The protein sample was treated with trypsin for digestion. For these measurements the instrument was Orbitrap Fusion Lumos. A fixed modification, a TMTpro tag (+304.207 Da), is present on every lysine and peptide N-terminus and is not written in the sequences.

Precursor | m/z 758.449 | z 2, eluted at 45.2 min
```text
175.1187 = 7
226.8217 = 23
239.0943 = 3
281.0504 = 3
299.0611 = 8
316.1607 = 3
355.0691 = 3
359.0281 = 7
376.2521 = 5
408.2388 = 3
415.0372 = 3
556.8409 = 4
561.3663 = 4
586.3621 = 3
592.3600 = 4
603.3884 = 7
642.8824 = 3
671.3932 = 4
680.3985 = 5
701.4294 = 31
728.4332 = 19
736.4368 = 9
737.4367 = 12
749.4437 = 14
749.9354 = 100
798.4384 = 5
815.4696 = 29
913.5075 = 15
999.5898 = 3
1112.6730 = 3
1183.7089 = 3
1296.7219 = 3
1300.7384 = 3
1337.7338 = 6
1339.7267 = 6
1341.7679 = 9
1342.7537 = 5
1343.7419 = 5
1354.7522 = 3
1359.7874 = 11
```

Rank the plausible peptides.
AARPDAIIATGR, 99%

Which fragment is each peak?
175.1187 -> y(1); 701.4294 -> y(7); 913.5075 -> y(9); 376.2521 -> b(1); 603.3884 -> b(3); 815.4696 -> b(5); 999.5898 -> b(7); 1112.6730 -> b(8); 556.8409 -> b(8)(2+); 1183.7089 -> b(9); 592.3600 -> b(9)(2+); 642.8824 -> b(10)(2+); 1341.7679 -> b(11); 671.3932 -> b(11)(2+); 316.1607 -> y(3)-NH3; 586.3621 -> b(3)-NH3; 798.4384 -> b(5)-NH3; 749.4437 -> precursor-H2O(2+); 749.9354 -> precursor-NH3(2+)

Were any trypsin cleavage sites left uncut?
No.

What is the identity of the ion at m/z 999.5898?
Ion b(7) is the peak at m/z 999.5898: the first 7 residues (AARPDAI), charge 1+.

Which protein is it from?
NAD-binding malic protein (AZI86_14800, A0A150WKC2), residues 307 to 318; the same sequence is also encoded elsewhere (other genes: 3).